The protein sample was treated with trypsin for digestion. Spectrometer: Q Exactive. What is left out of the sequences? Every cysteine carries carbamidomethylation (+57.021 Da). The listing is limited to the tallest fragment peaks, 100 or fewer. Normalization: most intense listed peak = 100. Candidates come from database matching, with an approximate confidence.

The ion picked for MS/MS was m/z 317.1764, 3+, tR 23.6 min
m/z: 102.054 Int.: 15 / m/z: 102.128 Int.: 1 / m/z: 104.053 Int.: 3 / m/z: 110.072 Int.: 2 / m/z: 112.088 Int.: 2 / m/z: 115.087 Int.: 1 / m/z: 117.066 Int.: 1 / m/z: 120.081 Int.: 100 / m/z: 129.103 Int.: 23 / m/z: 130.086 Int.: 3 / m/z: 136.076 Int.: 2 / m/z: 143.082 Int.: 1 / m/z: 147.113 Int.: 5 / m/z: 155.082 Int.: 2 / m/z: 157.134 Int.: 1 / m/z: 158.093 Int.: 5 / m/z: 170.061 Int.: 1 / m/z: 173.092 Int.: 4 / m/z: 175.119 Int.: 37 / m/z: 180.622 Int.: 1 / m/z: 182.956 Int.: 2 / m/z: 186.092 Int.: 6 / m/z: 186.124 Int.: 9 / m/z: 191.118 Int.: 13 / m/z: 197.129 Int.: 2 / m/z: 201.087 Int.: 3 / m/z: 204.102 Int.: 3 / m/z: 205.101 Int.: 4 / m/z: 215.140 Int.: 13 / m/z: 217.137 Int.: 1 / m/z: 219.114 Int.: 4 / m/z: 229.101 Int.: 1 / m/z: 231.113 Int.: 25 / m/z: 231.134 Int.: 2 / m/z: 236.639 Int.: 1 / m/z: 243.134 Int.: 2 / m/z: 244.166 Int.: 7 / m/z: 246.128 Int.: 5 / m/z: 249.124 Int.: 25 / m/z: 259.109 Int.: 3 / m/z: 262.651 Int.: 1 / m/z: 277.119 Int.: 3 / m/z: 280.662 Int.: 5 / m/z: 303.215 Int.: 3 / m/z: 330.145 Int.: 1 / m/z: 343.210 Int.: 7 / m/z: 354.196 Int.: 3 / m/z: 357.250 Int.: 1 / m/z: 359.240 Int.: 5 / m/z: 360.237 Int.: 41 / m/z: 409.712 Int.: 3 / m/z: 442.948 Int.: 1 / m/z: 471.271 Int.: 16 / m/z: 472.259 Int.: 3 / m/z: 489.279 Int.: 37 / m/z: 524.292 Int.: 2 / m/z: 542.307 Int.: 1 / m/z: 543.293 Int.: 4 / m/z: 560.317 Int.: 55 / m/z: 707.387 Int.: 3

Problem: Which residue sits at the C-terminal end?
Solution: R = arginine.

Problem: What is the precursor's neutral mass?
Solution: 948.507 Da, from (m/z − 1.00728) × 3.

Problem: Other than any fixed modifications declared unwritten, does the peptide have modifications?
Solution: Modifications to report: none.

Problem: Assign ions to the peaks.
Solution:
mz,ion
120.081,immonium F
560.317,y(5)
360.237,y(3)
489.279,y(4)
175.119,y(1)
249.124,EF-CO internal
471.271,y(4)-H2O
102.054,immonium E
191.118,FA-CO internal
215.140,a(2)
186.124,GK internal
343.210,y(3)-NH3
280.662,y(5)++
158.093,y(1)-NH3
219.114,FA internal
173.092,AE-CO internal
543.293,y(5)-NH3
201.087,AE internal
354.196,y(6)++
409.712,y(7)-H2O++
259.109,EF-H2O internal
707.387,y(6)
277.119,EF internal
303.215,y(2)
112.088,immonium R-NH3
243.134,b(2)
180.622,y(3)++
542.307,y(5)-H2O

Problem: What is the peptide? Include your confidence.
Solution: LEFAEGKR
Reliability: 99%

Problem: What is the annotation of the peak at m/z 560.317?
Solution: The signal at m/z 560.317 corresponds to y(5), namely the last 5 residues (AEGKR), charge 1+.

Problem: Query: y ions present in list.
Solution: y1, y2, y3, y4, y5 and y6.